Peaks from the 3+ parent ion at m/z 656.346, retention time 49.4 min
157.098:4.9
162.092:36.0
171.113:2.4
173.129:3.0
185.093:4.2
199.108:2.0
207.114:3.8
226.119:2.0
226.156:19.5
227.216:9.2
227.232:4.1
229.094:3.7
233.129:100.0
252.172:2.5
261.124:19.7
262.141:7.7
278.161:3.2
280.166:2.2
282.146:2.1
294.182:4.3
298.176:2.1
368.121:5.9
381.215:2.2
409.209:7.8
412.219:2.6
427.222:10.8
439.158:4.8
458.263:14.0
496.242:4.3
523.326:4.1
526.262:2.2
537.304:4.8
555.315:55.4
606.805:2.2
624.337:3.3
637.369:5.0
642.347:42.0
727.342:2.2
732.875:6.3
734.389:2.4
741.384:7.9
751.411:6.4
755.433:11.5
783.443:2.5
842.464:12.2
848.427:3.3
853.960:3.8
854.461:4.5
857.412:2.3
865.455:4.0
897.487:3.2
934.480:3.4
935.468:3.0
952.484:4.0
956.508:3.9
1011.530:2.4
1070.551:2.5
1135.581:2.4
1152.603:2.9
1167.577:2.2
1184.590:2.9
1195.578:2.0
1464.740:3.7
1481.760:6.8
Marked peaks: 233.129 = a2 | 555.315 = y5 | 642.347 = y6 | 261.124 = b2 | 226.156 = PK internal | 458.263 = y4 | 842.464 = y8 | 755.433 = y7 | 741.384 = y14²⁺ | 409.209 = PPVD internal | 262.141 = y2 | 1481.760 = y14 | 732.875 = y14-NH3²⁺ | 637.369 = PKPTVN internal | 157.098 = SP-CO internal | 537.304 = y5-H2O | 854.461 = y16²⁺ M+1 | 294.182 = PPV internal | 185.093 = SP internal | 523.326 = PKPTV internal | 956.508 = y9 | 853.960 = y16²⁺ | 1464.740 = y14-NH3 | 229.094 = NN internal | 624.337 = y6-H2O | 278.161 = y5²⁺ | 897.487 = b8 | 1184.590 = y11 | 412.219 = PTVN internal | 1070.551 = y10 | 783.443 = b7 | 1011.530 = b9 | 171.113 = PT-CO internal | 606.805 = b11²⁺ | 1167.577 = y11-NH3 | 526.262 = PTVNN internal | 381.215 = SPPV internal | 280.166 = PTV-H2O internal | 282.146 = SPP internal | 298.176 = PTV internal | 1195.578 = b11-NH3 | 199.108 = PT internal
Peptide call: (+26.02)-AYPKPTVNNNSISPPVDK
Confidence in the match: probable
Lower-ranked matches: none close
Modifications: an acetaldehyde adduct on the N-terminus | Bond coverage: 11 of 17 | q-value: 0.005 | Organism: Danio rerio | Stretches of unproven order: A1-Y2, P3-K4, P5-V7, P15-V16, D17-K18

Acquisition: The sample is from Danio rerio. The peptides result from digestion with trypsin. Fragmentation: HCD.